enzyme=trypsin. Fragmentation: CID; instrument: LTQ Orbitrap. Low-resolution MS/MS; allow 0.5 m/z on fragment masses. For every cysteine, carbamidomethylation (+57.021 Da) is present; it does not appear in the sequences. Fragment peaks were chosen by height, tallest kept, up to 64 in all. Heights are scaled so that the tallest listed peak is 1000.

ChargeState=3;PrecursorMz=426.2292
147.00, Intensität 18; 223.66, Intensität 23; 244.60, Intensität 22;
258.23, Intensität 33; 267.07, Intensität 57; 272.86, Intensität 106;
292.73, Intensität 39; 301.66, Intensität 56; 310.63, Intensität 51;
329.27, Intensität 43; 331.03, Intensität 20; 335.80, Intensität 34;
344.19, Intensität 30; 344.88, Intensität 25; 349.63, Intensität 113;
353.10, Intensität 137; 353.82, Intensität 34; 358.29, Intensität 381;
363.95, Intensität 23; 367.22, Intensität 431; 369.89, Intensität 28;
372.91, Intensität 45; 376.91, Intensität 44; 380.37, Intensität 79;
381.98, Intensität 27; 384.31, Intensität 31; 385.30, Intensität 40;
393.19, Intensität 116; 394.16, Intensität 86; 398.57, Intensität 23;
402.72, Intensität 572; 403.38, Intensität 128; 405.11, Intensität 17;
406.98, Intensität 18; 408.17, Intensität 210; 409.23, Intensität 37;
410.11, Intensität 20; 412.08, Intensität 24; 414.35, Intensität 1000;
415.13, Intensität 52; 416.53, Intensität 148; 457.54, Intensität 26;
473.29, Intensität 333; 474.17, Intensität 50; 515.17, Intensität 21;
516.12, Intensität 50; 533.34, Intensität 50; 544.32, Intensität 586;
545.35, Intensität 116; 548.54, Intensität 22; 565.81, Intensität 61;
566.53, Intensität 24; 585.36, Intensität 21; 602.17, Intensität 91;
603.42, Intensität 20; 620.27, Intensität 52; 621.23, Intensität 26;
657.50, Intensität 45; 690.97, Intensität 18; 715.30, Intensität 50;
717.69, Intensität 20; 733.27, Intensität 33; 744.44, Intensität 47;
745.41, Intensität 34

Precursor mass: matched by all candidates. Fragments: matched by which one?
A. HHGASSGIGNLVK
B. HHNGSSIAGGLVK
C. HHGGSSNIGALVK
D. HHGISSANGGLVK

B, HHNGSSIAGGLVK. Matches (b and y ions) = 7 for A, 19 for B, 5 for C and 11 for D.

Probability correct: 0.99
Assignments: 272.86 [y6^2] | 358.29 [b7-18^2] | 367.22 [b7^2] | 402.72 [b8^2] | 416.53 [y9^2 or y4] | 473.29 [y5] | 474.17 [y5 M+1] | 533.34 [b5] | 544.32 [y6] | 545.35 [y6 M+1] | 602.17 [b6-18] | 620.27 [b6] | 621.23 [b6 M+1] | 657.50 [y7] | 733.27 [b7] | 744.44 [y8]